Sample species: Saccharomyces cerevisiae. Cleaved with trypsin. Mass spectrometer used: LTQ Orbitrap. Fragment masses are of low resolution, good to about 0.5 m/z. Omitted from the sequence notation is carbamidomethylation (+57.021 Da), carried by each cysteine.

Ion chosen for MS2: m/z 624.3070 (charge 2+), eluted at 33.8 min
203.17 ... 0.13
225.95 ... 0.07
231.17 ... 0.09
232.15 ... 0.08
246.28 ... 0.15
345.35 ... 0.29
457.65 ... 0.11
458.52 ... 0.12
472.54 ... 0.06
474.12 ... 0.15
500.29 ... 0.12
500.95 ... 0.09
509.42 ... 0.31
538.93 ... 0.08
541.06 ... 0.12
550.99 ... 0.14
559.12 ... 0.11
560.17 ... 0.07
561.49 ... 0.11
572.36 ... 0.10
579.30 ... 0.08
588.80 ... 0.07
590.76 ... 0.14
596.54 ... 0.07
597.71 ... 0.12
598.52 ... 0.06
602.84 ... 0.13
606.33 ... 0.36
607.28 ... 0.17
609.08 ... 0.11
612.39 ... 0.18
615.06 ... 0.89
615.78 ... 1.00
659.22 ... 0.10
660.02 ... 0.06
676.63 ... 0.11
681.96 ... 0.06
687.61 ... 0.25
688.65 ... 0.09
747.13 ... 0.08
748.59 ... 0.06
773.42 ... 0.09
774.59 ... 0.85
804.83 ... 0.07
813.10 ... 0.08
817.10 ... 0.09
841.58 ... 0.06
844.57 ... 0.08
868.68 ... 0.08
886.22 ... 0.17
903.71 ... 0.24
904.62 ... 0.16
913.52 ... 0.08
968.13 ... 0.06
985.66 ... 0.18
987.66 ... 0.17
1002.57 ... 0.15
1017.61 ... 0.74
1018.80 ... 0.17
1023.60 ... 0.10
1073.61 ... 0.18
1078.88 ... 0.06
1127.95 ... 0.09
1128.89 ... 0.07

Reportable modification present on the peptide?
No modifications to list.

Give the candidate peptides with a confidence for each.
1. MVNESDNIVAR (prob. 0.99)

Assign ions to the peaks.
246.28 y2
458.52 y4
572.36 y5
687.61 y6
774.59 y7
1017.61 y9
509.42 y9 2+
559.12 y10 2+
231.17 b2
561.49 b5
1002.57 b9
1073.61 b10
773.42 b7-NH3
985.66 b9-NH3
203.17 a2
345.35 y3 or b3
615.78 p-H2O 2+
688.65 y6 13C
1018.80 y9 13C